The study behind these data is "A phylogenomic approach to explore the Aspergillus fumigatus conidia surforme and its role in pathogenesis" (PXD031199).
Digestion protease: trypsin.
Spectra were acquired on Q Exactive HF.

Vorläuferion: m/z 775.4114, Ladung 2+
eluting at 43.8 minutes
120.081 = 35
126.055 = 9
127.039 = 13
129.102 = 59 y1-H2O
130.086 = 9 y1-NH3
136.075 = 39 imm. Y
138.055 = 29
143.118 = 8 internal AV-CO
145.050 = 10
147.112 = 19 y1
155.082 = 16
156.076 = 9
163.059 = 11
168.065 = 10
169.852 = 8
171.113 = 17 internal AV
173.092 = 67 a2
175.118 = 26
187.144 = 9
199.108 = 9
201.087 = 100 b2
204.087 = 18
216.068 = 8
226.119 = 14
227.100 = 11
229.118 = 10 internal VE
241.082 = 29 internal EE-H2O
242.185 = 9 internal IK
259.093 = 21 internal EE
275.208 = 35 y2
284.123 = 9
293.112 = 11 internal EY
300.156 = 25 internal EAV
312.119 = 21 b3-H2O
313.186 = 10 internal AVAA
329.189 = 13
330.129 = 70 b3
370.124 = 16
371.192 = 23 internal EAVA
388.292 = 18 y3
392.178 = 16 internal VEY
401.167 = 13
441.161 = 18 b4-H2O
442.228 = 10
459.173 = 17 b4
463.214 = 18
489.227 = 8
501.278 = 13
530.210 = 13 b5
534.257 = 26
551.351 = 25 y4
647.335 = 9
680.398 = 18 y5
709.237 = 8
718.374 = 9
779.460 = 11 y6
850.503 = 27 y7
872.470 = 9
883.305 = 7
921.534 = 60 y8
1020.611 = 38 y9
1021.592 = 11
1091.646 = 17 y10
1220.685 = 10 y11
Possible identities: {"AEEEAVAAVEYIKK": "confident, 99%"}
Modifications: none | Monoisotopic mass: 1548.8035 Da | Error: +3.0 ppm | Cleavages seen: 12 of 13 | Measured neutral mass: 1548.808 Da